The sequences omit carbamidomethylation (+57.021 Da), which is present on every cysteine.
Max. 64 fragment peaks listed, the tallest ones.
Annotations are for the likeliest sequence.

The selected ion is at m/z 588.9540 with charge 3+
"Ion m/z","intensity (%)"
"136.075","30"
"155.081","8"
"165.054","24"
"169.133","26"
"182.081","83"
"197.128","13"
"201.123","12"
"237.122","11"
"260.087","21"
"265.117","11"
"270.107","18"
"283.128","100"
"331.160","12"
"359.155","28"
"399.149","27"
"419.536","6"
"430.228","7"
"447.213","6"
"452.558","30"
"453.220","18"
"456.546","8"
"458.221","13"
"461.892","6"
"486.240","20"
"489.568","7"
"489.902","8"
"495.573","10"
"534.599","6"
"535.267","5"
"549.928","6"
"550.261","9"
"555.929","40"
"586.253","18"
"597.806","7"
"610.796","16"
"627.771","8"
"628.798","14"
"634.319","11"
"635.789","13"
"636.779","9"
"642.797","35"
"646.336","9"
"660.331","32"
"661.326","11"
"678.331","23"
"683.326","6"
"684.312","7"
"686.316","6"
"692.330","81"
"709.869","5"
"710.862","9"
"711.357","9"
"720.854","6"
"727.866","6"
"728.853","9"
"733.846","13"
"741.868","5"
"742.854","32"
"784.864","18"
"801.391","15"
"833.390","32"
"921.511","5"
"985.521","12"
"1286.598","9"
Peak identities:
ion	m/z
y1	182.08
y2	283.13
y10 2+	634.32
y13 2+	784.86
y14 2+	833.39
y14 3+	555.93
b2	197.13
b11 2+	635.79
b12 2+	692.33
b13 2+	741.87
y2-H2O	265.12
y14-CH4SO 2+	801.39
b12-H2O 2+	683.33
a2	169.13
internal PGD	270.11
internal PGDE	399.15
immonium Y	136.08
Suggested sequence: VPGDEPREKM(+15.99)DLVTY (secure, 99%)
Mods: oxidation on M10
Formula: C76H121N19O27S
Matched intensity: 47%
Bonds covered: 7 of 14
Species: Homo sapiens
Observed mass: 1763.840 Da

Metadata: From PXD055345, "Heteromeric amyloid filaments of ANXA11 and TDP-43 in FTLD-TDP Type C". organism=Homo sapiens. The sample: material: prefrontal cortex, sarkosyl-insoluble filament extract; clinical group: FTLD-TDP type C; extract: sarkosyl-insoluble, chymotrypsin digest; fraction: 1. Digestion was done with chymotrypsin. Instrument: Q Exactive Plus (fragmentation by HCD).